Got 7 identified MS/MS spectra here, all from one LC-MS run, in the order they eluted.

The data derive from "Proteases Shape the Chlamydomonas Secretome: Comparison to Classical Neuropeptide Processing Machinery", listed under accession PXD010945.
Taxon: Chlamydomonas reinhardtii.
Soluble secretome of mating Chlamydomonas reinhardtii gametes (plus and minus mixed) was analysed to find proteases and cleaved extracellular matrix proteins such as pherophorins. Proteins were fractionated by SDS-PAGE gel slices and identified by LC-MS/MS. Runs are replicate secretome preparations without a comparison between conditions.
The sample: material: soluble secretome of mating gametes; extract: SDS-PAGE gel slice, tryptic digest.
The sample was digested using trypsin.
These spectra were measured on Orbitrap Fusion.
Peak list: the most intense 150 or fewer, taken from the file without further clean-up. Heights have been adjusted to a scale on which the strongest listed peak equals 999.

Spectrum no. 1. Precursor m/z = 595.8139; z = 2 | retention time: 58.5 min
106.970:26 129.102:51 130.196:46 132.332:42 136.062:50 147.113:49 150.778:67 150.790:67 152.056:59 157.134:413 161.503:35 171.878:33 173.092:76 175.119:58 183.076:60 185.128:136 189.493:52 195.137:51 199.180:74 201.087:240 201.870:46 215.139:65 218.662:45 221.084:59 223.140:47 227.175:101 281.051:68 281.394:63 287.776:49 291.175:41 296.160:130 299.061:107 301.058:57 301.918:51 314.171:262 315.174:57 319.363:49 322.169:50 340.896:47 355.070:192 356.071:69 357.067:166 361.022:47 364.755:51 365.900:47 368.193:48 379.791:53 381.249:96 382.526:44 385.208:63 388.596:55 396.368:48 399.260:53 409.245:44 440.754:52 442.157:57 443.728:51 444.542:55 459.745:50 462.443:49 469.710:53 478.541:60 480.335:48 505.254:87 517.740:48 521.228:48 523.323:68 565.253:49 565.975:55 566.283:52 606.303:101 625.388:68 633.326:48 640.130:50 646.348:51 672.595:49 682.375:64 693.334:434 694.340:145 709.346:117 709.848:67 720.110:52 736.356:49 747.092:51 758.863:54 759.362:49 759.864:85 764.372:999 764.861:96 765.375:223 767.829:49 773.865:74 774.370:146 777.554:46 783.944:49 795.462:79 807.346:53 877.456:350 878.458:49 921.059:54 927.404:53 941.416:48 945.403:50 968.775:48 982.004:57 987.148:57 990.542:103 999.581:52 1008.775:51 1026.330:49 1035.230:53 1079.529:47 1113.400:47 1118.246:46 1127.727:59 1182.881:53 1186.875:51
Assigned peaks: a2 = 173.092 | y1 = 175.119 | b2-H2O = 183.076 | b2 = 201.087 | b3-H2O = 296.160 | b3 = 314.171 | b3 isotope = 315.174 | b4-H2O = 409.245 | y4 = 505.254 | y5 = 606.303 | y6 = 693.334 | y6 isotope = 694.340 | y7 = 764.372 | y7 isotope = 765.375 | y8 = 877.456 | y8 isotope = 878.458 | y9 = 990.542
Shortlist:
  EALIASTAMQR (prob. 0.99)
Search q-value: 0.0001; Protein: peptidylprolyl isomerase (CHLRE_01g001750v5, A8JD56)

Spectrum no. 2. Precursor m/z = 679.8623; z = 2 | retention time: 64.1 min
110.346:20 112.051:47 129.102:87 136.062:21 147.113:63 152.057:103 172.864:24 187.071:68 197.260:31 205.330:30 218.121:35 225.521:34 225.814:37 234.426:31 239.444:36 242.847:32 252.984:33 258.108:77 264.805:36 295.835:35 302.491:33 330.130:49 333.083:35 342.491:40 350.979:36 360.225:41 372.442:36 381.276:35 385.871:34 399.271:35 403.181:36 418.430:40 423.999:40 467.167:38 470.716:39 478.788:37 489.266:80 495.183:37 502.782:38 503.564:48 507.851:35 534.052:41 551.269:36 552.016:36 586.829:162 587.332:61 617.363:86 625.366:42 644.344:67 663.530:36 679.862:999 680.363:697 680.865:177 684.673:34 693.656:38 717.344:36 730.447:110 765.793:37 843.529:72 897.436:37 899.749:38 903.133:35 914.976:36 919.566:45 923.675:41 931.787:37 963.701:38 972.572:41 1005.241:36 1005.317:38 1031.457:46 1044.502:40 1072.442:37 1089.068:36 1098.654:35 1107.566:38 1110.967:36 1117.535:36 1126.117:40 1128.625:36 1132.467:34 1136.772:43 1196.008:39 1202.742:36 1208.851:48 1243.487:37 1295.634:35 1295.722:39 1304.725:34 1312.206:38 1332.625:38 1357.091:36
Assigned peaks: y1-H2O = 129.102 | y1 = 147.113 | b2 = 187.071 | b3 = 258.108 | AEE internal = 330.130 | y3 = 360.225 | y4 = 489.266 | y10++ = 586.829 | y10++ isotope = 587.332 | y5 = 617.363 | y11++ = 644.344 | parent++ = 679.862 | parent++ isotope = 680.363 | parent++ 2nd isotope = 680.865 | y6 = 730.447 | y7 = 843.529 | y8 = 972.572
Shortlist:
  ADAEELLKENVK (prob. 0.99)
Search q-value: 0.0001

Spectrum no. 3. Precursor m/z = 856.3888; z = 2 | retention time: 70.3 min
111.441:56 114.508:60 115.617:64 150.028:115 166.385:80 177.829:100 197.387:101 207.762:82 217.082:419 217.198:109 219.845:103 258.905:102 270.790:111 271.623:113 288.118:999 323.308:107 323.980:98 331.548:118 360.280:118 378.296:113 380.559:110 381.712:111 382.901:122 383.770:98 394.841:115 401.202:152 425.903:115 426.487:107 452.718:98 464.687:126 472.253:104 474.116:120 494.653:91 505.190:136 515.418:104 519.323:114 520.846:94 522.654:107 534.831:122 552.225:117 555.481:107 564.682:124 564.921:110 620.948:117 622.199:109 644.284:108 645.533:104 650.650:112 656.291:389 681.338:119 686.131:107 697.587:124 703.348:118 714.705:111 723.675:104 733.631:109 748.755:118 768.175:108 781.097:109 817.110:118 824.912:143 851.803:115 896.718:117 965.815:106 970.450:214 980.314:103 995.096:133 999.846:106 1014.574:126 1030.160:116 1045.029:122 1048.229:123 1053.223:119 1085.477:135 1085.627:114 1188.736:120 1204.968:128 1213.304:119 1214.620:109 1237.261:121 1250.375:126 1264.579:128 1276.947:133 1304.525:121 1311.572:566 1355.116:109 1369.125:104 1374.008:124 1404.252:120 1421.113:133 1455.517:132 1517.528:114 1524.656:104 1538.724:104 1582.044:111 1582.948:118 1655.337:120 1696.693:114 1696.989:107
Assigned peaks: b2 = 217.082 | b3 = 288.118 | b4 = 401.202 | EDPY internal = 505.190 | y11++ = 656.291 | y8 = 970.450 | y9 = 1085.477 | y11 = 1311.572
Shortlist:
  SEAIPEDPYEDGVYK (prob. 0.90)
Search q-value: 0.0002; Protein: Protein disulfide-isomerase (PDI, O48949)

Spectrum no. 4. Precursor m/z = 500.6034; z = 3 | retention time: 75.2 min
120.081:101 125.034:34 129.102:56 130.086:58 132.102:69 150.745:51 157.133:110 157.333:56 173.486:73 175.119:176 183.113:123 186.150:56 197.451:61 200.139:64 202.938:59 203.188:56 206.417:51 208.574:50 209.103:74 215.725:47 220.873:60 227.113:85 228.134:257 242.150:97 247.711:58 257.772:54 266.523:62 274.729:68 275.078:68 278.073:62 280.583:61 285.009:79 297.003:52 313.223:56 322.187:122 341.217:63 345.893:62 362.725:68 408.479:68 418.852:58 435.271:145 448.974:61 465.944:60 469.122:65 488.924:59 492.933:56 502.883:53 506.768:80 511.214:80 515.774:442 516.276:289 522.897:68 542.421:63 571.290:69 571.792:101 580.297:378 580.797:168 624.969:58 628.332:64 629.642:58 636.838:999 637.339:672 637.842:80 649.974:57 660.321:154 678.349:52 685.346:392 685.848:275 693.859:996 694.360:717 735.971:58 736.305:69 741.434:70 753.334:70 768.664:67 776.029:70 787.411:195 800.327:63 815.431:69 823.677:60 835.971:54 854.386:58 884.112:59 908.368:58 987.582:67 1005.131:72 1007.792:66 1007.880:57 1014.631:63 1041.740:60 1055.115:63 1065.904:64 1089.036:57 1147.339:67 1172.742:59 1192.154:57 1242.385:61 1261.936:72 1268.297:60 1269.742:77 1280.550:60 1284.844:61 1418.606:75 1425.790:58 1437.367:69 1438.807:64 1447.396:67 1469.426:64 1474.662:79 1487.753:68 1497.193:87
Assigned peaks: y1 = 175.119 | a2 = 200.139 | b2 = 228.134 | a3 = 313.223 | b3 = 341.217 | y8-H2O++ = 506.768 | y8++ = 515.774 | y8++ isotope = 516.276 | y9-H2O++ = 571.290 | y9++ = 580.297 | y9++ isotope = 580.797 | y10++ = 636.838 | y10++ isotope = 637.339 | y10++ 2nd isotope = 637.842 | y11-NH3++ = 685.346 | y11-NH3++ isotope = 685.848 | y11++ = 693.859 | y11++ isotope = 694.360 | y6 = 787.411
Shortlist:
  INLESRPWISER (prob. 0.99)
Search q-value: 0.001; Protein: 30S ribosomal protein 3, chloroplastic (CHLRE_02g083950v5, A8I8A3)

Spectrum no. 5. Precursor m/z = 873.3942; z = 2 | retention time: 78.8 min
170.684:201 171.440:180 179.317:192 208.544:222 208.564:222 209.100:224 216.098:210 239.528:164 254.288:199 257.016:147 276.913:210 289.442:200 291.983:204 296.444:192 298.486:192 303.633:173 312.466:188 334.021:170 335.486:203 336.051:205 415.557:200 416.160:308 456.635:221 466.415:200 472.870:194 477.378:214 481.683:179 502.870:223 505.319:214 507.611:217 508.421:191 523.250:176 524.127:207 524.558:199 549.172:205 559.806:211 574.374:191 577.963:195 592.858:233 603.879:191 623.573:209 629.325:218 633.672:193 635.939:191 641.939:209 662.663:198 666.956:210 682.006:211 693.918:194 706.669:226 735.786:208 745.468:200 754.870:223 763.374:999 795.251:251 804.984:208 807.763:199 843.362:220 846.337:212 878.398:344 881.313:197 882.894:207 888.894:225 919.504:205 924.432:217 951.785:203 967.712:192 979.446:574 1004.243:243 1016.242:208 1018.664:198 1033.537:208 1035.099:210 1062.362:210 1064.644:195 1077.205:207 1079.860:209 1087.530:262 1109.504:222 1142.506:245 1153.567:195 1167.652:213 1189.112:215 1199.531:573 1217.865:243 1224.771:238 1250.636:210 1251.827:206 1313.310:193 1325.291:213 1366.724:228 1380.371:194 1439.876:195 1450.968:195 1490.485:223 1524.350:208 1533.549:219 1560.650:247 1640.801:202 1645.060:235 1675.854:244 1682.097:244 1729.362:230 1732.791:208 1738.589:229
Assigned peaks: b2 = 216.098 | b4-H2O = 416.160 | y7 = 763.374 | y8 = 878.398 | y9 = 979.446 | y10 = 1142.506 | y11 = 1199.531
Shortlist:
  NTMSLGYTDPASGEFR (prob. 0.90)
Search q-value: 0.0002; Protein: Peptidase M3A/M3B catalytic domain-containing protein (CHLRE_01g023350v5, A0A2K3E673)

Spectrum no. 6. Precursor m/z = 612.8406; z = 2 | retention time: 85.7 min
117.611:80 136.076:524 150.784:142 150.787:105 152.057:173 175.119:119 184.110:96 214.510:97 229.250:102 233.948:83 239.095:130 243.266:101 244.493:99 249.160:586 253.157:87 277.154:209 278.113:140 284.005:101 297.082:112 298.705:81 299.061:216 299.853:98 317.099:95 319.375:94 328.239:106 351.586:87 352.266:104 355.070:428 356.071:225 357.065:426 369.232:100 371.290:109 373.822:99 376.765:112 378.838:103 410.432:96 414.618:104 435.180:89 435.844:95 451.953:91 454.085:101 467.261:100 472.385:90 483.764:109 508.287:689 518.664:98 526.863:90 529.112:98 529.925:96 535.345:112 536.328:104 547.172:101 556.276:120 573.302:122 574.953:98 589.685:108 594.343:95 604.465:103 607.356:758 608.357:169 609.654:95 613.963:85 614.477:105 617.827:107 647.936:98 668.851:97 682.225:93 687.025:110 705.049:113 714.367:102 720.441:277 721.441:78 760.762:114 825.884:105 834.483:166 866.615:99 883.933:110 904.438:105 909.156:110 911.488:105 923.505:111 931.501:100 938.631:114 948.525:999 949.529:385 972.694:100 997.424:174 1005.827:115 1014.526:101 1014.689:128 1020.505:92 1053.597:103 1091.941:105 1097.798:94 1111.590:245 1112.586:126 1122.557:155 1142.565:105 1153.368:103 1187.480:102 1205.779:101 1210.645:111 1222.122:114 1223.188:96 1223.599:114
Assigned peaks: imm Y = 136.076 | y1 = 175.119 | a2 = 249.160 | b2 = 277.154 | y4 = 508.287 | y5 = 607.356 | y5 isotope = 608.357 | y6 = 720.441 | y6 isotope = 721.441 | y7 = 834.483 | y8-NH3 = 931.501 | y8 = 948.525 | y8 isotope = 949.529 | y9 = 1111.590 | y9 isotope = 1112.586
Shortlist:
  IYNNLVGYIR (prob. 0.99)
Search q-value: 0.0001; Protein: threonine--tRNA ligase (CHLRE_06g273300v5, A0A2K3DNH7)

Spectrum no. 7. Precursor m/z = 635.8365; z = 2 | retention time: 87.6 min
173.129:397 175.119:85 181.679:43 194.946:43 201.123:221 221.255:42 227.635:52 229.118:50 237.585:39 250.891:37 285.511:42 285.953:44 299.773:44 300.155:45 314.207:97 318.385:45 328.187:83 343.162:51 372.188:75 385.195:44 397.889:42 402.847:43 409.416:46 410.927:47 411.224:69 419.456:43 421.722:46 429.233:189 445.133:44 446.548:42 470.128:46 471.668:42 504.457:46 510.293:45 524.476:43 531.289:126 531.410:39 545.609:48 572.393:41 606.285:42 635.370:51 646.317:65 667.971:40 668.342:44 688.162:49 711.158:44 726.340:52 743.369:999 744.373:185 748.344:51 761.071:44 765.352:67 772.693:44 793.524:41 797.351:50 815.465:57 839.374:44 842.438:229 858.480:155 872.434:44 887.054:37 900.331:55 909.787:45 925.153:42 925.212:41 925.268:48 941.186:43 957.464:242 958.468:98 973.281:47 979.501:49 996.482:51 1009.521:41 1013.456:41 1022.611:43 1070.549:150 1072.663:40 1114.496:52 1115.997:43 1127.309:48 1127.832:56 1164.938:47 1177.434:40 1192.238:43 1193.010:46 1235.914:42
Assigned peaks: a2 = 173.129 | y1 = 175.119 | b2 = 201.123 | LD internal = 229.118 | b3 = 314.207 | LDV internal = 328.187 | DNL internal = 343.162 | y6++ = 372.188 | b4-H2O = 411.224 | y7++ = 421.722 | b4 = 429.233 | b5-H2O = 510.293 | y4 = 531.289 | y5 = 646.317 | y6-NH3 = 726.340 | y6 = 743.369 | y6 isotope = 744.373 | y7 = 842.438 | y8 = 957.464 | y8 isotope = 958.468 | y9 = 1070.549
Shortlist:
  SLLDVPDNLER (prob. 0.99)
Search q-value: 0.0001; Protein: GrpE protein homolog (CHLRE_08g370450v5, A8JES1)